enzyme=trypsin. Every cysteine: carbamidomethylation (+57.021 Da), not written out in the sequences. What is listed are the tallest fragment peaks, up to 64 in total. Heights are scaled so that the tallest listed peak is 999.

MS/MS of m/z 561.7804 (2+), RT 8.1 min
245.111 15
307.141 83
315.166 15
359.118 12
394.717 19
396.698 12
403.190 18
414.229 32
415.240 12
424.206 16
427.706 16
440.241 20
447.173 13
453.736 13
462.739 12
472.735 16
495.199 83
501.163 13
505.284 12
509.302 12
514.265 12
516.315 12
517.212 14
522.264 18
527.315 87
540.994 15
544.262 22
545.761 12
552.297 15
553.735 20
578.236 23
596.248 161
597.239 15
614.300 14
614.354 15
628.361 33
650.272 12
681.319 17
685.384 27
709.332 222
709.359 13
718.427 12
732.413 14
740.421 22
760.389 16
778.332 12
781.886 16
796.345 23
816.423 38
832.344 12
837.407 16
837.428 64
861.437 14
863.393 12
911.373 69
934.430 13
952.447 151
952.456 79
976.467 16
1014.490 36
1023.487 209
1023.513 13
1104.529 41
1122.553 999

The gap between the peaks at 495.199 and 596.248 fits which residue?
The difference is 101.049, which corresponds to threonine (T), residue mass 101.048.

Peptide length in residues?
It contains 10 residues.

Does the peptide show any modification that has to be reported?
No, none to report.

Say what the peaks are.
y2 at 307.14 | int ADK at 315.17 | b4 at 414.23 | y4 at 495.20 | b5-18 at 509.30 | b5 at 527.32 | y5-18 at 578.24 | y5 at 596.25 | b6 at 628.36 | b7 at 685.38 | y6 at 709.33 | b8 at 816.42 | y7 at 837.43 | y8-18 at 934.43 | y8 at 952.46 | y9 at 1023.49 | p at 1122.55

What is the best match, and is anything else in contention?
VADKLTGMCK
Estimated confidence: 99%
Alternative assignments: none close

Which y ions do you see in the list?
y2, y4, y5, y6, y7, y8 and y9.

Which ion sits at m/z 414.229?
Assignment for m/z 414.229: b4, i.e. the first 4 residues (VADK), charge 1+.

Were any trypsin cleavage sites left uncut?
The enzyme failed to cut after K4, giving a count of 1.

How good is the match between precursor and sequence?
The theoretical value, m/z 561.7859, yields a relative error of -9.8 ppm.